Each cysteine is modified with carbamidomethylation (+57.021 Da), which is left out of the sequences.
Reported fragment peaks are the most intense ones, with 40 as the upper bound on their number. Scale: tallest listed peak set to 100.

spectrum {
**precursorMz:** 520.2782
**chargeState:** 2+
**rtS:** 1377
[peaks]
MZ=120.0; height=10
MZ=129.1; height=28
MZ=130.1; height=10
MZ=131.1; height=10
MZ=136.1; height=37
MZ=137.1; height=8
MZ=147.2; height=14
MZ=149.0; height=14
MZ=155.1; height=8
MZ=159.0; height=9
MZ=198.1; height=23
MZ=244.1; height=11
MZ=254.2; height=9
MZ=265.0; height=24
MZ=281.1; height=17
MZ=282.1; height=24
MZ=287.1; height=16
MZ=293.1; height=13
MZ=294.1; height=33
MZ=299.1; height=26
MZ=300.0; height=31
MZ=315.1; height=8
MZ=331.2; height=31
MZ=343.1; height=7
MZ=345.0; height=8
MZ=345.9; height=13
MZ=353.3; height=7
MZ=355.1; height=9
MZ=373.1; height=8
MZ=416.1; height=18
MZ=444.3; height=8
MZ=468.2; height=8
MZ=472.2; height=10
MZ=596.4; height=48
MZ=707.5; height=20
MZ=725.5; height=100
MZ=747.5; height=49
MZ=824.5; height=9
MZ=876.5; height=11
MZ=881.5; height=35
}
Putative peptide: ASGVEGADVVK(+8.01) (99%)
Elemental formula: C37[13C]6H74N10[15N]2O17
Monoisotopic mass: 1038.5437 Da
Precursor error: -1.8 ppm
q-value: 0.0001
Protein match: Hexokinase-1 (HK1, P19367)
Taxon: Homo sapiens
Precursor neutral mass: 1038.542 Da
Stretches of unproven order: A1-S2, G6-A7
Explained peaks: y1 (155.1); b2 (159.0); b3-H2O (198.1); y2 (254.2); a4 (287.1); b4 (315.1); y3 (353.3); b5 (444.3); y4 (468.2); y6 (596.4); y7-H2O (707.5); y7 (725.5); y8 (824.5); y9 (881.5)

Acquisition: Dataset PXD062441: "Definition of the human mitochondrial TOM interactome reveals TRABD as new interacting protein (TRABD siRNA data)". Sample source (organism): Homo sapiens. Sample details: strain: HEK293 Flp-In T-REx; material: whole cell lysate; medium: SILAC DMEM high glucose with 10% dialyzed FBS; time: 72 h after siRNA transfection; silac mix: TRABD siRNA versus non-targeting siRNA. Enzyme used for proteolysis: trypsin. Data were collected with HCD fragmentation on Orbitrap Ascend. Fragment tolerance: 0.5 m/z.